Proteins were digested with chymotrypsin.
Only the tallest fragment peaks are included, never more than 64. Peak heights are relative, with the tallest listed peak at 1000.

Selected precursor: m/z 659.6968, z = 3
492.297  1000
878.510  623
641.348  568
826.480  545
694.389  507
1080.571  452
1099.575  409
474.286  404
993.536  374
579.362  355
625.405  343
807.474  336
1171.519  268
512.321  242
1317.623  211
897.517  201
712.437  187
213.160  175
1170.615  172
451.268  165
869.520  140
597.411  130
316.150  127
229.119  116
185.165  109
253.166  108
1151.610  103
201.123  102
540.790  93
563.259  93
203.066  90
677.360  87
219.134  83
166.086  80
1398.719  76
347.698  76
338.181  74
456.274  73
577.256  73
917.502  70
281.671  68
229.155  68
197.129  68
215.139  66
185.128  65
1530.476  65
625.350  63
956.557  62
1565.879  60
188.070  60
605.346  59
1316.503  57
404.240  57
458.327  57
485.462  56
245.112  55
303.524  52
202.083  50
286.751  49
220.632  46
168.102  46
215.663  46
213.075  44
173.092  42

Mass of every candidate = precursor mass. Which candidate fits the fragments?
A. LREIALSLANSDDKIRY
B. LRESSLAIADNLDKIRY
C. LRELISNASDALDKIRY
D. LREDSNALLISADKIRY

C. Totals of matched b and y ions: 7 for A, 9 for B, 20 for C and 6 for D.

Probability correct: 99%
Fragment annotation:
185.128  int AL
201.123  int IS
202.083  int SN
203.066  int SD
229.119  int LD
253.166  b2-NH3
281.671  y4-NH3^2
338.181  y2
347.698  y5^2
404.240  y6^2
451.268  y3
512.321  b4
540.790  y9^2
579.362  y4
597.411  a5
625.405  b5
677.360  y5-NH3
694.389  y5
712.437  b6
807.474  y6
826.480  b7
869.520  a8
878.510  y7
897.517  b8
993.536  y8
1080.571  y9
1099.575  b10
1151.610  y10
1170.615  b11
1398.719  b13